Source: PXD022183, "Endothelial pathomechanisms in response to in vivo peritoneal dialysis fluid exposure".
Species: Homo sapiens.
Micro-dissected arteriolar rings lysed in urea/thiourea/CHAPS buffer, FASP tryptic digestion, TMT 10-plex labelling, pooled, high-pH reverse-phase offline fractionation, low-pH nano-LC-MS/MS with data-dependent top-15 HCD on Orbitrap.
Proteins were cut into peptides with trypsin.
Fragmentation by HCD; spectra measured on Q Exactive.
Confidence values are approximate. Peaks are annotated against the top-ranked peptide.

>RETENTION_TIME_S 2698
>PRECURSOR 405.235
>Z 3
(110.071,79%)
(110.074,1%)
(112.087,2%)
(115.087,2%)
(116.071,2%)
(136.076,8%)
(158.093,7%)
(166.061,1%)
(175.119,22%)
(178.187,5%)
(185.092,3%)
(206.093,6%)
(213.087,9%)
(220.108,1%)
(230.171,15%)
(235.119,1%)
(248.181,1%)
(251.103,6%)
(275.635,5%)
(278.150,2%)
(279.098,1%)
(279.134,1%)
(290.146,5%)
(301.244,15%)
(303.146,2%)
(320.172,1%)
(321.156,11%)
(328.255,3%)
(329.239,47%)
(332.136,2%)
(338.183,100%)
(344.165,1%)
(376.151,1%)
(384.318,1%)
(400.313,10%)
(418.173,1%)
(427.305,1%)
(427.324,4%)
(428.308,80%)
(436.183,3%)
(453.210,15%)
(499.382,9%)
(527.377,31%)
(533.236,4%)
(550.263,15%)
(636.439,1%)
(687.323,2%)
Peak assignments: 338.183 y2; 428.308 b2; 110.071 immonium H; 329.239 b1; 527.377 b3; 175.119 y1; 230.171 whole tag; 550.263 y4; 301.244 a1; 453.210 y3; 321.156 y2-NH3; 400.313 a2; 499.382 a3; 213.087 internal-PD; 136.076 immonium Y; 158.093 y1-NH3; 251.103 internal-DY-CO; 275.635 y4²⁺; 533.236 y4-NH3; 185.092 internal-PD-CO; 436.183 y3-NH3; 112.087 immonium R-NH3; 687.323 y5; 376.151 internal-PDY; 279.098 internal-DY; 235.119 internal-HP; 320.172 y2-H2O; 344.165 y5²⁺
Putative peptide: (tmt)-VVVHPDYR
Assignment confidence: very strong
Modifications: a TMT 6/10/11-plex tag on the N-terminus
Formula: C53[13C]4H89N14[15N]O14
Monoisotopic mass: 1212.6818 Da
Share of listed intensity explained: 92%
Source protein: Complement C1r subcomponent-like protein (C1RL, Q9NZP8)
Location: 322-329
Protein's organism: Homo sapiens
Neutral mass: 1212.683 Da